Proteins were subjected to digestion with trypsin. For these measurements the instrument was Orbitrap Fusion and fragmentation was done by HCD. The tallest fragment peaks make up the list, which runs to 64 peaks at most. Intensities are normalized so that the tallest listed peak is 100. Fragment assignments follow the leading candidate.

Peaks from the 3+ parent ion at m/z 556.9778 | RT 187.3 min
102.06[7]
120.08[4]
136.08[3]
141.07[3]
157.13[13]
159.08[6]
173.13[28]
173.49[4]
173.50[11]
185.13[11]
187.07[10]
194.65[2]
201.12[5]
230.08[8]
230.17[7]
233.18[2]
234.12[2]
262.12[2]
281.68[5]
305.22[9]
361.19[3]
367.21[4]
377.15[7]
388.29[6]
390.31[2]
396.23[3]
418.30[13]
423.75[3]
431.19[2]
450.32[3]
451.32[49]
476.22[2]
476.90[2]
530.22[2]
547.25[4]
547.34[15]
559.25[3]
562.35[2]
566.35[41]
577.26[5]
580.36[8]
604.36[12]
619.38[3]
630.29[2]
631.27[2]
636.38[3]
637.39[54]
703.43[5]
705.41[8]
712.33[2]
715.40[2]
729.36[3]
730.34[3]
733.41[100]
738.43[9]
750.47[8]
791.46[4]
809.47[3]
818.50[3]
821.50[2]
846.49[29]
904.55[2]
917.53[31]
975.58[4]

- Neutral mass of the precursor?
  The value is 1667.912 Da, the product of (m/z − 1.00728) and 3.

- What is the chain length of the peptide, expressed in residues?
  13 residues in total.

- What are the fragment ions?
  y1 +K[TMTpro]	451.32
y2 +E	580.36
y3 +G	637.39
y4 +T	738.43
y5 +A	809.47
b2 +TV	201.12
b5 +DNF	577.26
y2-H2O	562.35
y2-H2O^2	281.68
y3-H2O	619.38
y5-H2O	791.46
y5-H2O^2	396.23
y6-H2O	904.55
y7-H2O	975.58
b5-H2O	559.25
b7-H2O	729.36
b7-NH3	730.34
a2	173.13
int. NFV	361.19
int. DNF	377.15
int. VDNF	476.22
imm. E	102.06
imm. F	120.08
intact tag	305.22

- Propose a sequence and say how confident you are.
  1. TVDNFVALATGEK[TMTpro] [high]